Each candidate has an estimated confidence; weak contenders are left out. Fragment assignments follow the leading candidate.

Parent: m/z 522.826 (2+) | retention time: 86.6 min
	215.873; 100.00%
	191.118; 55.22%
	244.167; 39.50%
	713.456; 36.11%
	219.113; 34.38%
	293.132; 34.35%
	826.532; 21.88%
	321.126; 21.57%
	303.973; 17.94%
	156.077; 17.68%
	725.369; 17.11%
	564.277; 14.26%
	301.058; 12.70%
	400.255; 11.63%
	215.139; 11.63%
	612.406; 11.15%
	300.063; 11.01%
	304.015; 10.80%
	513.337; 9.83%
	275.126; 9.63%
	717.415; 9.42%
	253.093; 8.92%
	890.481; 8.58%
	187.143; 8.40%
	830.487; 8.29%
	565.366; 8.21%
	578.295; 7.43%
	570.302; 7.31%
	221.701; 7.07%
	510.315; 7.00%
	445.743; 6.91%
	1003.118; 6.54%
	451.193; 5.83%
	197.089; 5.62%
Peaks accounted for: 191.118 (a2), 244.167 (y2), 713.456 (y7), 219.113 (b2), 826.532 (y8), 400.255 (y4), 612.406 (y6), 513.337 (y5)
Possible identities: {"AFLTVLGVPK": "very high, 99%"}
Elemental formula: C51H85N11O12 | Protein match: Cell adhesion molecule 2a isoform X1 (cadm2a, A0A8M2B1M0) | Protein's organism: Danio rerio | Neutral mass: 1043.637 Da | Residues the ladder does not order: A1-F2, G7-V8, P9-K10

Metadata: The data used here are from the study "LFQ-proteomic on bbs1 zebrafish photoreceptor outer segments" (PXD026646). Species sampled: Danio rerio. Recorded for this sample: material: photoreceptor outer segments (retina); genotype: bbs1 knockout; time: adult, 5 months; extract: sucrose gradient enriched outer segments. Digestion was done with trypsin. Note that the data were acquired on Q Exactive HF with HCD fragmentation.